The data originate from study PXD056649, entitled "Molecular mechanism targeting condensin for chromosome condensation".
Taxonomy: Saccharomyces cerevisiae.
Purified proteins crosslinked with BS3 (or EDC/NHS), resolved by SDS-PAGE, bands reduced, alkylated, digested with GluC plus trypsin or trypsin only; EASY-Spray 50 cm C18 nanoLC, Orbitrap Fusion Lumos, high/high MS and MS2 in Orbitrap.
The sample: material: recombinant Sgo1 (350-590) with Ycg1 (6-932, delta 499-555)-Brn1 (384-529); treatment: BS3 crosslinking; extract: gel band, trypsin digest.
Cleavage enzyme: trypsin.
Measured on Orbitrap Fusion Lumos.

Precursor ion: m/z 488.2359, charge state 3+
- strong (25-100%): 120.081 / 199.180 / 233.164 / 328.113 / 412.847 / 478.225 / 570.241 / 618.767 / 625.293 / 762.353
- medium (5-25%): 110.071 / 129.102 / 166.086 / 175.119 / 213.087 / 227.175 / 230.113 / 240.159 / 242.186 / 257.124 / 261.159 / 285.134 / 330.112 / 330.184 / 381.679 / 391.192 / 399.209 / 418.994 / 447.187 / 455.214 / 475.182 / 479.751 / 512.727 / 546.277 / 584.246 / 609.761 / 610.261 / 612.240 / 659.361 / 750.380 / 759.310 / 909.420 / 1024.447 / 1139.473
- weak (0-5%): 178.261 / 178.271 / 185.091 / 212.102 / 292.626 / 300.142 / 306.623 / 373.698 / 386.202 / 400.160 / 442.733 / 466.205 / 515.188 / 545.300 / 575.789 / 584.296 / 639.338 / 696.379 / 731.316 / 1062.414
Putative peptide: LLPDDFHFSTDR
How sure: high
Next best: n/a
Modified residues: none
Formula: C66H95N17O21
Monoisotopic mass: 1461.6888 Da
Error: -2.0 ppm
Intensity explained: 71%
Neutral mass: 1461.686 Da
Specificity: one end was not made by the enzyme
Ions assigned: 110.07 H immonium | 120.08 F immonium | 175.12 y1 | 185.09 PD-CO internal | 199.18 a2 | 213.09 PD internal | 227.18 b2 | 285.13 FH internal | 328.11 PDD internal | 381.68 y6 2+ | 391.19 y3 | 400.16 DFH internal | 412.85 y10 3+ | 455.21 y7 2+ | 475.18 PDDF internal | 478.23 y4 | 512.73 y8 2+ | 515.19 DDFH internal | 570.24 y9 2+ | 609.76 y10-H2O 2+ | 610.26 y10-H2O 2+ isotope | 612.24 PDDFH internal | 618.77 y10 2+ | 625.29 y5 | 759.31 PDDFHF internal | 762.35 y6 | 909.42 y7 | 1024.45 y8 | 1139.47 y9